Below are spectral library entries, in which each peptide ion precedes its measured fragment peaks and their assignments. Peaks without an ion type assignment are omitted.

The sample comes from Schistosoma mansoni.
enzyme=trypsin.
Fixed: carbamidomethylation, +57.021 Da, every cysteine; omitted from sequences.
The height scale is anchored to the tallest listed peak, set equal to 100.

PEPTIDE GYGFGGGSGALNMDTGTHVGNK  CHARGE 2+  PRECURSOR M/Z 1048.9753
147.112	22 <y1>
193.097	48 <a2>
221.091	48 <b2>
261.156	18 <y2>
278.113	60 <b3>
318.177	69 <y3>
417.245	52 <y4>
554.304	52 <y5>
712.375	36 <y7>
793.324	17 <b10-H2O>
813.424	100 <y8>
928.432	35 <y9>
1059.483	39 <y10>
1173.533	90 <y11>
1286.611	48 <y12>
1414.666	25 <y14>
1672.760	23 <y18>
Reliability: confident